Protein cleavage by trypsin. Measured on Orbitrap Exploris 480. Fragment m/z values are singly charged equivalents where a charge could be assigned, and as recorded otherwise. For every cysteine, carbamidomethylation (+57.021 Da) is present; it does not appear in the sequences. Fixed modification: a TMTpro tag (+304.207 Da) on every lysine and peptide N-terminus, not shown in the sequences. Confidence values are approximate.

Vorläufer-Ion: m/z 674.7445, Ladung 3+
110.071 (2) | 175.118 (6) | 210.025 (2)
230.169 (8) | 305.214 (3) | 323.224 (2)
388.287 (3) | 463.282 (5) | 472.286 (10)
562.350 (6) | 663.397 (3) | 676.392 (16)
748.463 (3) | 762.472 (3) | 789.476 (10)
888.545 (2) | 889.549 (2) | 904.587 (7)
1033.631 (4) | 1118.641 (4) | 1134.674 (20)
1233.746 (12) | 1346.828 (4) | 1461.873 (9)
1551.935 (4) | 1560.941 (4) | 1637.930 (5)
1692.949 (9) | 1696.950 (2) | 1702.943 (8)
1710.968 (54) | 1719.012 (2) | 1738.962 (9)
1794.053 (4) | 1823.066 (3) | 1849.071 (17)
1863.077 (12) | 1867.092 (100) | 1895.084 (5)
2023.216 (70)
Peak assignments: y(1) = 175.118, y(4) = 472.286, y(5) = 904.587, y(6) = 1033.631, y(7) = 1134.674, y(8) = 1233.746, y(9) = 1346.828, b(2) = 463.282, b(3) = 562.350, b(4) = 676.392, b(5) = 789.476, b(6) = 888.545, b(8) = 1118.641, internal TEK = 663.397, tag ion = 305.214, b(6) 13C = 889.549
Assignment: GTVNLVTEKPVTR
Assignment confidence: 99%
Molecular formula: C77[13C]14H158N20[15N]4O26 | Theoretical neutral mass: 2021.2130 Da | Precursor mass error: -0.7 ppm | Share of listed intensity explained: 25% | Bonds covered: 9 of 12 | Precursor neutral mass: 2021.212 Da | Residues whose order the peaks leave open: G1-T2, P10-T12